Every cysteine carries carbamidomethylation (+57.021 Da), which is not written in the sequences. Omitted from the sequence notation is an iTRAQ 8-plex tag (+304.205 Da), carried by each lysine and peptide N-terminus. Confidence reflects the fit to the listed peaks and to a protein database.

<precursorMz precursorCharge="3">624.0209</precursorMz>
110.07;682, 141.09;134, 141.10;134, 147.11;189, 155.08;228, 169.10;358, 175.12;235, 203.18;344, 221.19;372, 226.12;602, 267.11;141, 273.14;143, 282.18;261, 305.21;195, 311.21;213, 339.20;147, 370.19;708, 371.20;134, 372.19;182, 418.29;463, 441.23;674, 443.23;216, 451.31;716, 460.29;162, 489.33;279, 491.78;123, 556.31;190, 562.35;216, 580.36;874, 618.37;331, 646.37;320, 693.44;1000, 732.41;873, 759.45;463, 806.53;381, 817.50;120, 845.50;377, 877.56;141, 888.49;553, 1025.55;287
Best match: LAENIHELWALTR - 99%
Monoisotopic mass: 1869.0415 Da
Mass error: -0.4 ppm
Cleavages seen: 10 of 12
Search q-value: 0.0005
Stretches of unproven order: A10-T12
Assigned peaks: 175.12 [y1]; 460.29 [y4]; 646.37 [y5]; 759.45 [y6]; 888.49 [y7]; 1025.55 [y8]; 418.29 [b1]; 489.33 [b2]; 618.37 [b3]; 732.41 [b4]; 845.50 [b5]; 491.78 [b6(2+)]; 556.31 [b7(2+)]; 817.50 [a5]; 110.07 [immonium H]

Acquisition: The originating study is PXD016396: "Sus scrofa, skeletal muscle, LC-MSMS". The origin of the sample is Sus scrofa domesticus. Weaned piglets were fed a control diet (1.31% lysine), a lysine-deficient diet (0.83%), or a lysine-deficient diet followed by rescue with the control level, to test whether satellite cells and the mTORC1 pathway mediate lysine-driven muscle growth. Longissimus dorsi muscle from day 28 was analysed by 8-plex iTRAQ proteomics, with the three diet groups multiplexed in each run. The sample: run type: fraction series; strain: Duroc x Landrace x Large White crossbred; material: longissimus dorsi skeletal muscle; multiplexed diets: control (1.31% lysine), lysine deficiency (0.83% lysine), lysine rescue, pooled reference; fraction: 10. Proteins were proteolysed with trypsin. Data were collected with HCD fragmentation on Orbitrap Fusion.